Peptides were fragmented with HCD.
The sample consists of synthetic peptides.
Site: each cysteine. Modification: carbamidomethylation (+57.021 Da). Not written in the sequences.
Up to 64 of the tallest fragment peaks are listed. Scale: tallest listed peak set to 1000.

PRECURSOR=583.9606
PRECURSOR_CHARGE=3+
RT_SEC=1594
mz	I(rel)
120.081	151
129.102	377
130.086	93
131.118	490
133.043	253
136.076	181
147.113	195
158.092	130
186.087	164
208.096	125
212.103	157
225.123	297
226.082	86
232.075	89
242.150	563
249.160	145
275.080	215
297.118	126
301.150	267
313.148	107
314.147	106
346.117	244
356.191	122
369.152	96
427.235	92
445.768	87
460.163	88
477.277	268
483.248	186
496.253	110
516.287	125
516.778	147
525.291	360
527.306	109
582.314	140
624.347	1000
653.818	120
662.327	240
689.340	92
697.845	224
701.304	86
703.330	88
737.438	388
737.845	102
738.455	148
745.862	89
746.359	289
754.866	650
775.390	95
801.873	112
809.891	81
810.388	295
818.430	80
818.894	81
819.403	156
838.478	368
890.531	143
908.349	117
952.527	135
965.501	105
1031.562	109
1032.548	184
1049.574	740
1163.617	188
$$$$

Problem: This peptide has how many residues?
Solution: 15 residues long.

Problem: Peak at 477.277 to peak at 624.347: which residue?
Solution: The observed gap, 147.070, agrees with the residue mass of phenylalanine (F), 147.068.

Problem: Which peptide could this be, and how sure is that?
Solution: {"IQNACNPNTIFSRSK": "secure"}

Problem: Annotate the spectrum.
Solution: 120.081 Imm-F; 129.102 y1-H2O; 130.086 y1-NH3; 133.043 Imm-C(cam); 147.113 y1; 158.092 int. NA-CO; 186.087 int. NA; 212.103 int. NP; 225.123 b2-NH3; 232.075 int. AC; 242.150 b2; 275.080 int. CN; 313.148 int. PNT; 314.147 int. QNA; 346.117 int. NAC; 356.191 b3; 427.235 b4; 460.163 int. NACN; 477.277 y4; 516.287 y9-H2O++; 516.778 y9-NH3++; 525.291 y9++; 582.314 y10++; 624.347 y5; 653.818 y11-NH3++; 662.327 y11++; 697.845 y12++; 701.304 b6; 745.862 y13-H2O++; 746.359 y13-NH3++; 754.866 y13++; 809.891 y14-H2O++; 810.388 y14-NH3++; 818.894 y14++; 819.403 y14++ 13C; 838.478 y7; 952.527 y8; 1031.562 y9-H2O; 1032.548 y9-NH3; 1049.574 y9; 1163.617 y10

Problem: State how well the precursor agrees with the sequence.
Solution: The theoretical m/z is 583.9615, which gives an error of -1.6 ppm.